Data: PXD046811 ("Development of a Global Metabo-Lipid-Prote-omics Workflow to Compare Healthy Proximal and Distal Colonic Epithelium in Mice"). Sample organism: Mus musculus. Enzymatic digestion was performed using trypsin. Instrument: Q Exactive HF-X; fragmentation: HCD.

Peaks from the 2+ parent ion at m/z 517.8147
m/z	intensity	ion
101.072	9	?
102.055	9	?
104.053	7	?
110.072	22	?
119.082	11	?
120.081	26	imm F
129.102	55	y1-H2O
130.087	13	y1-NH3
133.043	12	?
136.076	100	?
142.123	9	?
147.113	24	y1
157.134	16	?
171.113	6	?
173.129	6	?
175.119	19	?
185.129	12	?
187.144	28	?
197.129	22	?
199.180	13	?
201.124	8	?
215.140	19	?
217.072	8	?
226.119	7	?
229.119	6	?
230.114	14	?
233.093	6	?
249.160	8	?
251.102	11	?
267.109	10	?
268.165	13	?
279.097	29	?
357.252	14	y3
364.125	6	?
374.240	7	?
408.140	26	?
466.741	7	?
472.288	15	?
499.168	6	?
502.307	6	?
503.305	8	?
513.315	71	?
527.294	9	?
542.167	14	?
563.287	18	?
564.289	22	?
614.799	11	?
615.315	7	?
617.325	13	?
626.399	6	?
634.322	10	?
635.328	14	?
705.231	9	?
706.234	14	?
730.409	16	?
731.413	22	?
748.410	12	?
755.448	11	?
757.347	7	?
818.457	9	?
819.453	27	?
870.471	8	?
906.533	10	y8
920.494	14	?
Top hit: KTTSLFPIK (prob. 0.90)
Modified residues: none
Calculated mass: 1033.6172 Da
Precursor mass error: -2.3 ppm
Explained intensity: 14%
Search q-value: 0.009
Protein: Sorting nexin-1 (Snx1, Q9WV80)
Position in protein: 61-69
Observed mass: 1033.615 Da
Likely co-fragmented peptide: HEDC[Carbamidomethyl]YILDQGGLK (3+), giving b2 267.109, y4 374.240, b4 542.167, y6 617.325, b5 705.231, y7 730.409